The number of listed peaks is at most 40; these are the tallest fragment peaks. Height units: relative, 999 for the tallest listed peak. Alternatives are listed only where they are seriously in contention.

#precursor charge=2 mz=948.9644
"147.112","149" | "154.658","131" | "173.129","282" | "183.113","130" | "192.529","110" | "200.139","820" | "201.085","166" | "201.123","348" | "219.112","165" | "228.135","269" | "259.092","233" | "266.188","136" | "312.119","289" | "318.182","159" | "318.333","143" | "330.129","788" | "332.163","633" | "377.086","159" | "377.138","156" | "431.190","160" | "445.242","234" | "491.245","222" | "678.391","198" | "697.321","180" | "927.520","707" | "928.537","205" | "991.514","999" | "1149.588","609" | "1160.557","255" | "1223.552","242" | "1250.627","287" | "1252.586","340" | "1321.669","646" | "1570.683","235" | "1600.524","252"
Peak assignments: y_1 at 147.112, b_2 at 259.092, b_3-H2O at 312.119, internal AFV at 318.182, b_3 at 330.129, y_6 at 678.391, y_9-CH4SO at 927.520, y_9 at 991.514, y_11 at 1149.588, y_12 at 1250.627, y_13 at 1321.669
First choice: EEAFVATGTPTDGM(+15.99)ILTK
Estimated probability: 0.90
Modifications: oxidation on M14
Formula: C82H133N19O30S
Theoretical neutral mass: 1895.9186 Da
Intensity explained: 46%
Bonds covered: 8 of 17
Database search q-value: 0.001
Protein match: 30S ribosomal protein S1 (B9G79_12765, A0A1Z3NA98)
Observed mass: 1895.914 Da

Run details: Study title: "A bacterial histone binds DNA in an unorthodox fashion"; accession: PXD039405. Recorded for this sample: organism: Bdellovibrio bacteriovorus; material: cells; extract: whole cell extract; method: Q Exactive, HCD, 120 min gradient. Protein digestion was performed with trypsin. Fragmentation = HCD.